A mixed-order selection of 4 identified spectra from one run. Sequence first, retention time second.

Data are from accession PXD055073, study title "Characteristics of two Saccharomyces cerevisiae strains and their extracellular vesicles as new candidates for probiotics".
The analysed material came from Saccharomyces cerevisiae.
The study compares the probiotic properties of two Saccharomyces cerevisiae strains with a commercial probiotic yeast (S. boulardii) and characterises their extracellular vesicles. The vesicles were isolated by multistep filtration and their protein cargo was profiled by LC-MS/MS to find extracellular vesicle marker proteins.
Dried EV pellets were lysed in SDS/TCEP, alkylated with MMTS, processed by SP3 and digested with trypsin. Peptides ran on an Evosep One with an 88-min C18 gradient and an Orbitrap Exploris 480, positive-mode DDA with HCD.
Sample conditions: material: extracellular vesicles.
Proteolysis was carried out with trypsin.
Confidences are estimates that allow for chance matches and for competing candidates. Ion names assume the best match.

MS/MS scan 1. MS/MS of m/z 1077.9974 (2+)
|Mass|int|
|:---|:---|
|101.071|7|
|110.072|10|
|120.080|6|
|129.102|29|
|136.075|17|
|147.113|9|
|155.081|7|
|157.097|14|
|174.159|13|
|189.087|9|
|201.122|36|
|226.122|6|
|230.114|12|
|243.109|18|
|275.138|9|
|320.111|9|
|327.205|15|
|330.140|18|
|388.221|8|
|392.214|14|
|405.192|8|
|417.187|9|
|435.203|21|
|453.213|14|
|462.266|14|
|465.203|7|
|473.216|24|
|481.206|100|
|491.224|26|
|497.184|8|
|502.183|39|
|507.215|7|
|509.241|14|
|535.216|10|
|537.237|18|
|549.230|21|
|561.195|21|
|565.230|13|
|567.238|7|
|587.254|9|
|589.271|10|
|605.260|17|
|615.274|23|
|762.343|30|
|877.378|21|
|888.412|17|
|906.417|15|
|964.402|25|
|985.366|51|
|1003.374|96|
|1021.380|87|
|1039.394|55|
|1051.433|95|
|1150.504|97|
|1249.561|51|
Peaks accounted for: 243.11 is y2, 330.14 is y3, 615.27 is y6, 762.34 is y7, 877.38 is y8, 964.40 is y9, 1051.43 is y10, 1150.50 is y11, 1249.56 is y12, 157.10 is b2, 327.21 is b4, 906.42 is b9, 888.41 is b9-H2O, 129.10 is a2, 110.07 is H immonium, 120.08 is F immonium, 136.08 is Y immonium
Call: GVLGYTEDAVVSSDFLGDSHS
Confidence: high
Other candidates: -
Retention time: 61.6 min

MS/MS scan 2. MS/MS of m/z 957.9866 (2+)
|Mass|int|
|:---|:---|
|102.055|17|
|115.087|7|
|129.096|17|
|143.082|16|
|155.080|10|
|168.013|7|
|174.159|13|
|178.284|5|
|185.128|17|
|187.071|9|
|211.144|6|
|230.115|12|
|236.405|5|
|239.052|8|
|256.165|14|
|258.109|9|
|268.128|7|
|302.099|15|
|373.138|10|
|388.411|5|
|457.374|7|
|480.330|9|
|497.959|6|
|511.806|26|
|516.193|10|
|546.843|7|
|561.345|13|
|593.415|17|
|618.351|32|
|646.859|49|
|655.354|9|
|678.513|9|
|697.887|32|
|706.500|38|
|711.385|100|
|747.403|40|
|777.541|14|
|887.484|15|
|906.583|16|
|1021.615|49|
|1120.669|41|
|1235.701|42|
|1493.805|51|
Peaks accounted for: 168.01 is y1, 239.05 is y2, 480.33 is b4, 593.42 is b5, 706.50 is b6, 777.54 is b7, 906.58 is b8, 1021.62 is b9, 1120.67 is b10, 1235.70 is b11, 618.35 is b11++, 646.86 is b12++, 711.39 is b13++, 115.09 is int(AA-CO), 143.08 is int(AA), 185.13 is int(IA), 187.07 is int(GE), 211.14 is int(PL), 256.17 is int(ALA), 258.11 is int(GEA), 302.10 is int(DGE), 373.14 is int(DGEA), 102.06 is E immonium
Call: RPLLIIAEDVDGEALAAC(mmts)
Confidence: high
Other candidates: -
Retention time: 79.7 min

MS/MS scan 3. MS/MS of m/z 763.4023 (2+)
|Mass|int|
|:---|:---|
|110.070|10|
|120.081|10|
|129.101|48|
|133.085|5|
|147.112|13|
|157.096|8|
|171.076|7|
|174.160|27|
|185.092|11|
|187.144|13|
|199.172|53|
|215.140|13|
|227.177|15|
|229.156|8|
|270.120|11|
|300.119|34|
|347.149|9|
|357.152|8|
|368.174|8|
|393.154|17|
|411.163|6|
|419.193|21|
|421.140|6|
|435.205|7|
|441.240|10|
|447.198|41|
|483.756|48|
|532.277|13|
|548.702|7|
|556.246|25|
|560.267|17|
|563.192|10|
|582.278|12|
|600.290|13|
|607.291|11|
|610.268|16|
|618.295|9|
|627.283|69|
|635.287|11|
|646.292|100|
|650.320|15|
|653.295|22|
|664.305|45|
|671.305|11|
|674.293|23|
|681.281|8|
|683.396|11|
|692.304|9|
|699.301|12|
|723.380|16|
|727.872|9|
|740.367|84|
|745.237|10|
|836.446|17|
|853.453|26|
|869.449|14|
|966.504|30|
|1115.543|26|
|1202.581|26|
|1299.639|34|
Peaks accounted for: 270.12 is y2, 357.15 is y3, 556.25 is y5, 627.28 is y6, 740.37 is y7, 853.45 is y8, 1115.54 is y10, 1202.58 is y11, 1299.64 is y12, 650.32 is y12++, 227.18 is b2, 300.12 is int(PSD), 560.27 is int(PSDFI), 110.07 is H immonium, 120.08 is F immonium
Call: LIPSDFILAAQSHN
Confidence: high
Other candidates: -
Retention time: 59.4 min

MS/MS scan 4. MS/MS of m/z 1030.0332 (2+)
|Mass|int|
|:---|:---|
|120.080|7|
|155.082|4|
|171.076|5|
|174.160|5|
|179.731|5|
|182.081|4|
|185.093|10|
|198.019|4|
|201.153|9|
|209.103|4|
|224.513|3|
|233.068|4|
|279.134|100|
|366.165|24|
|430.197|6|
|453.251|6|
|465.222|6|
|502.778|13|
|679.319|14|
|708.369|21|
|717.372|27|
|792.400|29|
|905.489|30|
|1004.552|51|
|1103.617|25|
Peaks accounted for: 182.08 is y1, 279.13 is y2, 366.17 is y3, 209.10 is b2, 465.22 is b5, 679.32 is b7, 792.40 is b8, 905.49 is b9, 453.25 is b9++, 1004.55 is b10, 502.78 is b10++, 1103.62 is b11, 717.37 is b14++, 708.37 is b14-H2O++, 185.09 is int(SP), 430.20 is int(VDNT), 120.08 is F immonium
Call: HAAGQDVILVVDNTFLSPY
Confidence: high
Other candidates: -
Retention time: 79.2 min